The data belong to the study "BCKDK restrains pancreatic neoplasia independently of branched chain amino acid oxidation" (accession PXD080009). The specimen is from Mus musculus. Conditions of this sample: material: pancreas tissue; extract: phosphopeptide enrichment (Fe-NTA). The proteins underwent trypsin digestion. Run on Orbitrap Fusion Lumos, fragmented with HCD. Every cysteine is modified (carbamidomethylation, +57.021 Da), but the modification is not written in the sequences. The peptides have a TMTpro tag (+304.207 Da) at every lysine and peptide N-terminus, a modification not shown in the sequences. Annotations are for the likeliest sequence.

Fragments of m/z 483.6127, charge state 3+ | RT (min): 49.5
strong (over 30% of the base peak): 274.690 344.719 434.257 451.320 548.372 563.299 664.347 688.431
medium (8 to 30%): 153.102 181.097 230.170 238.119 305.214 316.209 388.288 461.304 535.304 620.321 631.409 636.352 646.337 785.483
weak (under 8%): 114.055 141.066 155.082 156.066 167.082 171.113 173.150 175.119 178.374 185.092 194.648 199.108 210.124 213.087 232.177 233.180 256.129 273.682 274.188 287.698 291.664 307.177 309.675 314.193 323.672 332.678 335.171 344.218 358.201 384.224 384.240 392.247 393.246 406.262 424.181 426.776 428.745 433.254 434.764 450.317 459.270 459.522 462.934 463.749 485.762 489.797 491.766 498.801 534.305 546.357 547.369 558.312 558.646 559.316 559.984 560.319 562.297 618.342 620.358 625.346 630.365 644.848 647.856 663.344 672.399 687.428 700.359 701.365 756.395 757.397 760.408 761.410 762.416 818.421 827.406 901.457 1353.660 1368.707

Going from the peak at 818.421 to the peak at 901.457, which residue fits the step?
A gap of 83.036 fits threonine (T) with dehydration, residue mass 83.037.

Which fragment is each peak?
y1 +K (451.320), y2 +P (548.372), y2^2+ (274.690), y3 +T[-18.0106] (631.409), y3^2+ (316.209), y4 +G (688.431), y4^2+ (344.719), y5 +P (785.483), y5^2+ (393.246), b1 +E (434.257), b2 +E (563.299), b3 +T (664.347), b5 +PG (818.421), b6 +T[-18.0106] (901.457), y5-H2O^2+ (384.240), y6-H2O^2+ (434.764), b3-H2O (646.337), a1 (406.262), a2 (535.304), a3 (636.352), int GT[-18.0106] (141.066), int T[-18.0106]P-CO (153.102), int PG (155.082), int TP-CO (171.113), int T[-18.0106]P (181.097), int TP (199.108), int PGT[-18.0106] (238.119), int TPG (256.129), int PGT[-18.0106]P (335.171), whole tag (305.214)

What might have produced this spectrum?
EETPGT[-18.0106]PK (strong, 90%)

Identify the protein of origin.
Translocation protein SEC62 (Sec62, Q8BU14), residues 153 to 160.

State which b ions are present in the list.
b1, b2, b3, b5 and b6.

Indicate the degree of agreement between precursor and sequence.
theoretical_mz=483.6129; error=-0.4 ppm.